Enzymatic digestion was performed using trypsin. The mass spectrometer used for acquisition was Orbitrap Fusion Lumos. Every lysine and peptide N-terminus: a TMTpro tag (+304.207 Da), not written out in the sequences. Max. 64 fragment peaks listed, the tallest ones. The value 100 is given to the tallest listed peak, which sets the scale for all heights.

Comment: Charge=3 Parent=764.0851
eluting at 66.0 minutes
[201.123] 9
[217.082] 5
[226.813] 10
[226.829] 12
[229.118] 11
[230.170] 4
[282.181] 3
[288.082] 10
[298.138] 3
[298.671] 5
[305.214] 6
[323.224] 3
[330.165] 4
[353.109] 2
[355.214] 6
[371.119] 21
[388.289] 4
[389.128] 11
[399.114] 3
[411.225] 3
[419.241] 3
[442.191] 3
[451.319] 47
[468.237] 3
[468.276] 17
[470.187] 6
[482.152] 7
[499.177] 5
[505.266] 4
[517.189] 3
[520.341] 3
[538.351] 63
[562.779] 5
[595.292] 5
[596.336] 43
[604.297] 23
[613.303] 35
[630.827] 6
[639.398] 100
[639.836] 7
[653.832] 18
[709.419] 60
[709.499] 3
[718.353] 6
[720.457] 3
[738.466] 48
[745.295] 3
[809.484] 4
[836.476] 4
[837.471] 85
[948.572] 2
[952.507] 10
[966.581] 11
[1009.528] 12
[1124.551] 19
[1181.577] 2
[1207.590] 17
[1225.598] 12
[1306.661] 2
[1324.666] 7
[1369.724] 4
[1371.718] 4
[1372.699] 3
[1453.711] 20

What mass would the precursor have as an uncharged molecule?
Using (m/z − 1.00728) × 3, the mass is 2289.233 Da.

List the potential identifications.
1. YQLQN(+0.98)GDTVEVVTSK: confident

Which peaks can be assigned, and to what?
int. TV (201.123) | int. DT (217.082) | int. VE (229.118) | int. N(+0.98)GD (288.082) | tag ion (305.214) | int. TVE (330.165) | int. N(+0.98)GDT (389.128) | y1 (451.319) | b1 (468.276) | y2-H2O (520.341) | y2 (538.351) | b2 (596.336) | y3 (639.398) | b3 (709.419) | y4-H2O (720.457) | y4 (738.466) | a4 (809.484) | b4 (837.471) | y6-H2O (948.572) | b5 (952.507) | y6 (966.581) | b6 (1009.528) | b7 (1124.551) | b8-H2O (1207.590) | b8 (1225.598) | b9-H2O (1306.661) | b9 (1324.666) | b10 (1453.711)

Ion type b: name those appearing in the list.
b1, b2, b3, b4, b5, b6, b7, b8, b9 and b10.

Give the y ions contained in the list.
y1, y2, y3, y4 and y6.

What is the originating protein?
GTP pyrophosphokinase (Bd1570, Q6MMQ6), residues 449 to 463.